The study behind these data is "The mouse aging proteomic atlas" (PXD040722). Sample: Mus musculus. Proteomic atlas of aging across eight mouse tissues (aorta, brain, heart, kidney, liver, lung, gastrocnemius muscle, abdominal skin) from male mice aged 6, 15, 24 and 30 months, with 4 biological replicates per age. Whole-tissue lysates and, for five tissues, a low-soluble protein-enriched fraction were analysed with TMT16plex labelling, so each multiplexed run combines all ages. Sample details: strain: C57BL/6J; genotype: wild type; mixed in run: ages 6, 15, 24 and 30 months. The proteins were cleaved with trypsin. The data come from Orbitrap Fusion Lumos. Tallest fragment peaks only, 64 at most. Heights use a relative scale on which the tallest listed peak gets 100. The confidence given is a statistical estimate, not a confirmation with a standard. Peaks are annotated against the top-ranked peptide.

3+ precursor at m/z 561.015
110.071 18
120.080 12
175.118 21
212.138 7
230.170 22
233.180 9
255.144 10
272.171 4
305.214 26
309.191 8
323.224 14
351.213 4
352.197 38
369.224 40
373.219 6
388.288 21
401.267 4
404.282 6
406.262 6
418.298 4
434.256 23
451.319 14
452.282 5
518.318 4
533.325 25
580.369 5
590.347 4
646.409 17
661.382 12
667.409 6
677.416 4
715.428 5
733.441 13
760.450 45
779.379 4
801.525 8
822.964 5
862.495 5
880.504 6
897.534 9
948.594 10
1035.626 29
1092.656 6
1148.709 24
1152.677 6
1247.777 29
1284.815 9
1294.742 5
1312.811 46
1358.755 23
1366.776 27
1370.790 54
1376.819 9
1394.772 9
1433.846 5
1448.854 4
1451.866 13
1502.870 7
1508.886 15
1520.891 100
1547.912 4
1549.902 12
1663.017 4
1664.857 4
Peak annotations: {"Imm-F": 120.080, "y1": 175.118, "y2-NH3": 255.144, "y2": 272.171, "intact tag": 305.214, "y3-H2O": 351.213, "y3-NH3": 352.197, "y3": 369.224, "y4^2": 401.267, "a1": 406.262, "b1": 434.256, "y6^2": 518.318, "b2": 533.325, "b3": 646.409, "internal-SFK(tmtpro)": 667.409, "b4-H2O": 715.428, "b4": 733.441, "y4": 801.525, "b5-H2O": 862.495, "b5": 880.504, "y5": 948.594, "y6": 1035.626, "y7": 1148.709, "y8": 1247.777, "a6": 1284.815, "b6": 1312.811}
Sequence: (tmtpro)-EVLSFK(tmtpro)PPR - near certain, 99%
Elemental formula: C66[13C]14H131N15[15N]4O19; Calculated mass: 1680.0220 Da; Matched intensity: 45%; Backbone bonds with an ion: 8 of 8; Protein's organism: Mus musculus